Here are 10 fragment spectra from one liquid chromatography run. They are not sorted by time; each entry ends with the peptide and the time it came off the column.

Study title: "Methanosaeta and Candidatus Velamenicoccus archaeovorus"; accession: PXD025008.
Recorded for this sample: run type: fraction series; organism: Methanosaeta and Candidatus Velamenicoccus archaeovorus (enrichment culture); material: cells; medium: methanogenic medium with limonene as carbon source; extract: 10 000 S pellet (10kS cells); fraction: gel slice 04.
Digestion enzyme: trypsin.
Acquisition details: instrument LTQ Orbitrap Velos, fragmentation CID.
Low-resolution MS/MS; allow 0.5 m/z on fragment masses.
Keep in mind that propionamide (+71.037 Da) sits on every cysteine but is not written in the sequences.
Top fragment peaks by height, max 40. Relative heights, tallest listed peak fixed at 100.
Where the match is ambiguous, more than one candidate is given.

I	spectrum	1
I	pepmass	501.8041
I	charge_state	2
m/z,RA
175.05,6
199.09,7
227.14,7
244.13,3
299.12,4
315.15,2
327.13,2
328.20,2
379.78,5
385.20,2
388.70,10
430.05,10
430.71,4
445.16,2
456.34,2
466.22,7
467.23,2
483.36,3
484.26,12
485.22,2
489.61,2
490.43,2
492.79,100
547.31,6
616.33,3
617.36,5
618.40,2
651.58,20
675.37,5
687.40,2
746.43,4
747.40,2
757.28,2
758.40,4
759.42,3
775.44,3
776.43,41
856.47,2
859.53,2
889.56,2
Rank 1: LLTQGMVLK (confidence 99%)
Identified fragments:
m/z 199.09: a2
m/z 227.14: b2
m/z 328.20: b3
m/z 388.70: y7(2+)
m/z 456.34: b4
m/z 492.79: precursor-H2O(2+)
m/z 547.31: y5
m/z 616.33: a6
m/z 675.37: y6
m/z 758.40: y7-H2O
m/z 776.43: y7
m/z 856.47: b8
Elution time: 38.8 minutes

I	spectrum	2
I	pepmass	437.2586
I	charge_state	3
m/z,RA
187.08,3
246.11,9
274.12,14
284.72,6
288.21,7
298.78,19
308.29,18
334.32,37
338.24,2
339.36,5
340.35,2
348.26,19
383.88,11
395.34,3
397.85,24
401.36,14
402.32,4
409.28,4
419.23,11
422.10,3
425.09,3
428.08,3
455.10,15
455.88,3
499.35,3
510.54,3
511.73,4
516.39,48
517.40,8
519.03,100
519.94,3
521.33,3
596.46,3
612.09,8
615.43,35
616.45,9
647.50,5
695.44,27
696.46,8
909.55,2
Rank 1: SWKPPVVDLLR (confidence 99%)
Identified fragments:
m/z 246.11: a2
m/z 274.12: b2
m/z 288.21: y2
m/z 298.78: b5(2+)
m/z 308.29: y5(2+)
m/z 339.36: b6-H2O(2+)
m/z 348.26: b6(2+)
m/z 397.85: b7(2+)
m/z 401.36: y3
m/z 455.10: y8(2+) or b8(2+)
m/z 516.39: y4
m/z 517.40: y4 M+1
m/z 519.03: y9(2+)
m/z 596.46: b5
m/z 612.09: y10(2+)
m/z 615.43: y5
m/z 616.45: y5 M+1
m/z 695.44: b6
m/z 696.46: b6 M+1
m/z 909.55: b8
Elution time: 55.7 minutes

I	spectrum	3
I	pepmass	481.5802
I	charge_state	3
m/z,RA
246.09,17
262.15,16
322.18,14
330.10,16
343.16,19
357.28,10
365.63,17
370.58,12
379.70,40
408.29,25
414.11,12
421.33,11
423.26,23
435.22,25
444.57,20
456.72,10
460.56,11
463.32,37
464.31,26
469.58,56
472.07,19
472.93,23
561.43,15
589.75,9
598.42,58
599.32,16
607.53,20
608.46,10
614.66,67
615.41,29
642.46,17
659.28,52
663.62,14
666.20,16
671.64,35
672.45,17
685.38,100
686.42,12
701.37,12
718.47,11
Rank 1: VDTTNQVSYLFR (confidence 99%)
Identified fragments:
m/z 322.18: y2
m/z 330.10: b6(2+)
m/z 379.70: b7(2+)
m/z 423.26: b8(2+)
m/z 435.22: y3
m/z 456.72: y7(2+)
m/z 561.43: b10(2+)
m/z 598.42: y4
m/z 599.32: y4 M+1
m/z 614.66: y10(2+)
m/z 659.28: b6
m/z 685.38: y5
m/z 686.42: y5 M+1
Elution time: 52.4 minutes

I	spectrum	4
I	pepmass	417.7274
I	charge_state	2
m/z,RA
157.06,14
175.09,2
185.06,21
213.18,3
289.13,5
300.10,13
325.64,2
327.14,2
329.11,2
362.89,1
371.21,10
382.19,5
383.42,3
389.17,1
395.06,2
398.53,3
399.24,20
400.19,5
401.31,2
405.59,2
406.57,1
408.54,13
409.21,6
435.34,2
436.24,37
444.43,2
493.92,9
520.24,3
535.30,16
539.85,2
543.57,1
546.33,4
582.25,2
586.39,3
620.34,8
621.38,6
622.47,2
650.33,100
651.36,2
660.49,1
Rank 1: ALDVFNR (confidence 99%)
Identified fragments:
m/z 157.06: a2 or y1-H2O
m/z 175.09: y1
m/z 185.06: b2
m/z 289.13: y2
m/z 300.10: b3
m/z 371.21: a4
m/z 399.24: b4
m/z 400.19: b4 M+1
m/z 408.54: precursor-H2O(2+)
m/z 436.24: y3
m/z 535.30: y4
m/z 546.33: b5
m/z 650.33: y5
m/z 651.36: y5 M+1
Elution time: 37.4 minutes

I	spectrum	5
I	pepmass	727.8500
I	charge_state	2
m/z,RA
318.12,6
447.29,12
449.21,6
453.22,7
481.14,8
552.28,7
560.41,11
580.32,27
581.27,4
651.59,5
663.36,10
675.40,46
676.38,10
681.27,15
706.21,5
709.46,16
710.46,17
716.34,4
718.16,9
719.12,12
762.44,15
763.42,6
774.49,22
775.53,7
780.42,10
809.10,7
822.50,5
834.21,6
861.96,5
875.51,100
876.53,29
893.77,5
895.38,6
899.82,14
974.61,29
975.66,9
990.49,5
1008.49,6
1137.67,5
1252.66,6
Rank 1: MADYVTVDLNASR (confidence 99%)
Identified fragments:
m/z 318.12: b3
m/z 447.29: y4
m/z 453.22: a4
m/z 481.14: b4
m/z 552.28: a5
m/z 560.41: y5
m/z 580.32: b5
m/z 581.27: b5 M+1
m/z 663.36: b6-H2O
m/z 675.40: y6
m/z 676.38: y6 M+1
m/z 681.27: b6
m/z 719.12: precursor-H2O(2+)
m/z 762.44: b7-H2O
m/z 774.49: y7
m/z 775.53: y7 M+1
m/z 780.42: b7
m/z 875.51: y8
m/z 876.53: y8 M+1
m/z 895.38: b8
m/z 974.61: y9
m/z 975.66: y9 M+1
m/z 990.49: b9-H2O
m/z 1008.49: b9
m/z 1137.67: y10
Elution time: 47.4 minutes

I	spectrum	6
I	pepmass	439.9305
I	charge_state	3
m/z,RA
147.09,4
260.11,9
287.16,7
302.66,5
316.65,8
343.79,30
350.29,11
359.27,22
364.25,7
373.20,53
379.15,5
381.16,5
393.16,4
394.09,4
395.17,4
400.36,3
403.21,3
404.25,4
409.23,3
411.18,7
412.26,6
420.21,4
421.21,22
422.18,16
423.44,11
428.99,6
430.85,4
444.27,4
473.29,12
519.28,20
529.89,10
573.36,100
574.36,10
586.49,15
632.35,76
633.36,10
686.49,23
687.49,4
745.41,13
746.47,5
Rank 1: KQFDLLEAILK (confidence 99%)
Identified fragments:
m/z 147.09: y1
m/z 260.11: y2 or b4(2+)
m/z 287.16: y5(2+)
m/z 316.65: b5(2+)
m/z 343.79: y6(2+)
m/z 364.25: b6-H2O(2+)
m/z 373.20: y3 or b6(2+)
m/z 400.36: y7(2+)
m/z 404.25: b3
m/z 444.27: y4
m/z 473.29: b8(2+)
m/z 519.28: b4
m/z 529.89: b9(2+)
m/z 573.36: y5
m/z 574.36: y5 M+1
m/z 586.49: b10(2+) or y10-H2O(2+)
m/z 632.35: b5
m/z 633.36: b5 M+1
m/z 686.49: y6
m/z 687.49: y6 M+1
m/z 745.41: b6
m/z 746.47: b6 M+1
Elution time: 70.6 minutes

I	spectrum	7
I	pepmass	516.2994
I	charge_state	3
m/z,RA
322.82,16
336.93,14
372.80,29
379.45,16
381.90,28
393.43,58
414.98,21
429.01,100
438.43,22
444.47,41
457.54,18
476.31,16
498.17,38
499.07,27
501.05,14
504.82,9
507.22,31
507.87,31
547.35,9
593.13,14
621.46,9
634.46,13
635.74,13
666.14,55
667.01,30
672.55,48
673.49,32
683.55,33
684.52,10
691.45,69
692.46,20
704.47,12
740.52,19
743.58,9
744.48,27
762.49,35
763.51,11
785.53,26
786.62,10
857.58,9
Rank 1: GKLYPIIAGSALTDK (confidence 99%)
Identified fragments:
m/z 336.93: b6(2+)
m/z 381.90: y8(2+)
m/z 393.43: b7(2+)
m/z 429.01: b8(2+)
m/z 438.43: y9(2+)
m/z 457.54: b9(2+)
m/z 476.31: y4
m/z 501.05: b10(2+)
m/z 547.35: y5
m/z 593.13: b12(2+)
m/z 634.46: y6
m/z 672.55: b6
m/z 691.45: y7
m/z 692.46: y7 M+1
m/z 744.48: y8-H2O
m/z 762.49: y8
m/z 763.51: y8 M+1
m/z 785.53: b7
m/z 786.62: b7 M+1
m/z 857.58: y9-H2O
Elution time: 44.4 minutes

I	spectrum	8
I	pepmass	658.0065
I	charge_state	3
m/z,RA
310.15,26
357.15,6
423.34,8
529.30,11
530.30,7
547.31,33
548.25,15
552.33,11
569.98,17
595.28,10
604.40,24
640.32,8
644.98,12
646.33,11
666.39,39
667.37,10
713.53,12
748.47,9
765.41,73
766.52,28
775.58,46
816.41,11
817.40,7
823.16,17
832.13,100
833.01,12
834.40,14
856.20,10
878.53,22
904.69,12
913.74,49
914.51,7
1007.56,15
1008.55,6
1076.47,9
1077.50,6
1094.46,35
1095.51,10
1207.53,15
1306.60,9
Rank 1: FNTAISSIMELVNELYK (confidence 99%)
Identified fragments:
m/z 310.15: y2
m/z 423.34: y3
m/z 529.30: b5-H2O
m/z 547.31: b5
m/z 548.25: b5 M+1
m/z 552.33: y4
m/z 569.98: y9(2+)
m/z 595.28: b11-H2O(2+)
m/z 604.40: b11(2+)
m/z 644.98: b12-H2O(2+)
m/z 666.39: y5
m/z 667.37: y5 M+1
m/z 713.53: y12(2+)
m/z 748.47: y6-NH3
m/z 765.41: y6
m/z 766.52: y6 M+1
m/z 775.58: b14(2+)
m/z 816.41: b8-H2O
m/z 823.16: b15-H2O(2+)
m/z 832.13: b15(2+)
m/z 834.40: b8
m/z 856.20: y15(2+)
m/z 878.53: y7
m/z 904.69: b16-H2O(2+) or y16-NH3(2+)
m/z 913.74: b16(2+)
m/z 1007.56: y8
m/z 1008.55: y8 M+1
m/z 1076.47: b10-H2O
m/z 1094.46: b10
m/z 1095.51: b10 M+1
m/z 1207.53: b11
m/z 1306.60: b12
Elution time: 76.4 minutes

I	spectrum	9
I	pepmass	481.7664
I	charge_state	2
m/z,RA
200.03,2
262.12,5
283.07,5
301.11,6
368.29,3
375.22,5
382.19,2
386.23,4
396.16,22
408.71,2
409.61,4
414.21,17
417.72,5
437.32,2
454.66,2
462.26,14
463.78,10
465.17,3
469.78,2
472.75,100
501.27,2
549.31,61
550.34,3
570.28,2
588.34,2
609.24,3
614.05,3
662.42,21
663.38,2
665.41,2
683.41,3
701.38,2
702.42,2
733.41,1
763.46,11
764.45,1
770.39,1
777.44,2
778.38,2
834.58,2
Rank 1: AGATISSISR (confidence 99%)
Identified fragments:
m/z 262.12: y2
m/z 283.07: b4-H2O
m/z 301.11: b4
m/z 375.22: y3
m/z 382.19: y7(2+)
m/z 386.23: a5
m/z 396.16: b5-H2O
m/z 414.21: b5
m/z 417.72: y8(2+)
m/z 462.26: y4
m/z 472.75: precursor-H2O(2+)
m/z 501.27: b6
m/z 549.31: y5
m/z 550.34: y5 M+1
m/z 570.28: b7-H2O
m/z 588.34: b7
m/z 662.42: y6
m/z 663.38: y6 M+1
m/z 683.41: b8-H2O
m/z 701.38: b8
m/z 763.46: y7
m/z 764.45: y7 M+1
m/z 770.39: b9-H2O
m/z 834.58: y8
Elution time: 21.4 minutes

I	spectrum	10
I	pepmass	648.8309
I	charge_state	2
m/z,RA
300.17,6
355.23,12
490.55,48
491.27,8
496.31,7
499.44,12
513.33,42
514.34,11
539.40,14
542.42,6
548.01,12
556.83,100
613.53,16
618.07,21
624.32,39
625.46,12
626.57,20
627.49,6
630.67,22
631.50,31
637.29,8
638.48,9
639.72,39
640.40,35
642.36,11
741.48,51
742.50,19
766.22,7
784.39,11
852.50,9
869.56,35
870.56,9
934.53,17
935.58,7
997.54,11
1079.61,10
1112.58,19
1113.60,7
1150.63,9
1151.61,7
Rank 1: ALDQQVEGTHAK (confidence 99%)
Identified fragments:
m/z 300.17: b3
m/z 355.23: y3
m/z 496.31: y5-NH3
m/z 499.44: y9(2+)
m/z 513.33: y5
m/z 514.34: y5 M+1
m/z 539.40: b5-NH3
m/z 548.01: y10-H2O(2+)
m/z 556.83: y10(2+)
m/z 613.53: y11(2+)
m/z 637.29: b6-H2O
m/z 639.72: precursor-H2O(2+)
m/z 642.36: y6
m/z 741.48: y7
m/z 742.50: y7 M+1
m/z 784.39: b7
m/z 852.50: y8-NH3
m/z 869.56: y8
m/z 870.56: y8 M+1
m/z 997.54: y9
m/z 1079.61: b10
m/z 1112.58: y10
m/z 1113.60: y10 M+1
m/z 1150.63: b11
m/z 1151.61: b11 M+1
Elution time: 15.9 minutes